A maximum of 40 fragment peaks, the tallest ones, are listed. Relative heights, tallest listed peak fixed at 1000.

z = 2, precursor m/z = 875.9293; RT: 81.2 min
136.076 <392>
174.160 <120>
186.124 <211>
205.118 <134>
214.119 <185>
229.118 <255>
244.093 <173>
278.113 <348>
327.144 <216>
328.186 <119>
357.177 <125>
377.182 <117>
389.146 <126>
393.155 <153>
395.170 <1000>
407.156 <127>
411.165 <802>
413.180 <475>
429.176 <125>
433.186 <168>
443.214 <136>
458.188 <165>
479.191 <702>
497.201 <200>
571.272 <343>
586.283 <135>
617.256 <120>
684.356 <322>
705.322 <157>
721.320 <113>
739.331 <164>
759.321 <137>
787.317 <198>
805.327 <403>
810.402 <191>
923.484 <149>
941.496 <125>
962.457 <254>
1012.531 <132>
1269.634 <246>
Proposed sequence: IDVDQLGSLAQEYNVS, probability 99%
Modified residues: none | Chemical formula: C75H119N19O29 | Bonds covered: 9 of 15 | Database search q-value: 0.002 | Organism: Candida albicans | Observed mass: 1749.844 Da | Specificity: one end was not made by the enzyme | Order not fixed by the main ion series: I1-D2, G7-L9, Q11-E12, Y13-N14, V15-S16
Peak assignments:
ion	m/z
Imm-Y	136.08
y2	205.12
b2	229.12
b3	328.19
int. DQL	357.18
int. YNV	377.18
int. EYN-H2O	389.15
int. EYN	407.16
b4	443.21
int. DVDQ	458.19
b5	571.27
b6	684.36
y6-H2O	721.32
y6	739.33
b8-H2O	810.40
b9-H2O	923.48
b9	941.50
b10	1012.53
b12	1269.63

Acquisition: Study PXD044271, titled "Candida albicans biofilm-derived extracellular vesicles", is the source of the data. Species: Candida albicans. Sample details: strain: SC5314; material: biofilm-derived extracellular vesicles; medium: RPMI 1640 with HEPES; time: 48 h biofilm growth. Digestion enzyme: trypsin. Instrument used: Q Exactive HF.